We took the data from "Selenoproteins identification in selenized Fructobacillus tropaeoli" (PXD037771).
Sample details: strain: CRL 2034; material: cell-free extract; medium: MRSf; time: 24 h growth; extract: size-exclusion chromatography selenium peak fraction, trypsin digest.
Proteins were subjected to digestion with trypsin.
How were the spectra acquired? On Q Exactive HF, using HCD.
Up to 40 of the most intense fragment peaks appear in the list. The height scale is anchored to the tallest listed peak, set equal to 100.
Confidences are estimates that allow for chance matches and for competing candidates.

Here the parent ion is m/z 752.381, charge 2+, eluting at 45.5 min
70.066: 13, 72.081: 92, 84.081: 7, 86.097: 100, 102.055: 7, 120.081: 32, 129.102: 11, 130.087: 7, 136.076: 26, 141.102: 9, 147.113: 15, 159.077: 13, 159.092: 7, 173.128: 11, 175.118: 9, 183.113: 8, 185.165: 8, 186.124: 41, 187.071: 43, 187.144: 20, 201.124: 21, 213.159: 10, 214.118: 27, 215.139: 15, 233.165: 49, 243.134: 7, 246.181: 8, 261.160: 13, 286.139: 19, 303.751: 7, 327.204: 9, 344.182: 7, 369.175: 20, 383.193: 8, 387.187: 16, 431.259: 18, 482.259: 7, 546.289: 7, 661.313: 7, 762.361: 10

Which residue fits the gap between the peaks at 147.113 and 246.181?
The peaks are 99.068 apart, matching valine (V) with residue mass 99.068.

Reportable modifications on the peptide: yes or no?
Modifications to report: none.

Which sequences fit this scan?
1) GEVTLELTDDGQVK, probability 99%

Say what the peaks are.
imm(V) = 72.081, imm(K-NH3) = 84.081, imm(L/I) = 86.097, imm(E) = 102.055, y1-H2O = 129.102, y1-NH3 = 130.087, y1 = 147.113, a2 = 159.077, int. VT-CO = 173.128, int. VT-H2O = 183.113, b2 = 187.071, int. TL-CO = 187.144, int. VT = 201.124, int. TL = 215.139, int. LE = 243.134, y2 = 246.181, b3 = 286.139, int. TLE = 344.182, b4-H2O = 369.175, b4 = 387.187, y4 = 431.259, b5-H2O = 482.259, y5 = 546.289, y6 = 661.313, y7 = 762.361

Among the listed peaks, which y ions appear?
y1, y2, y4, y5, y6 and y7.

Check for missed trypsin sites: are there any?
No, none.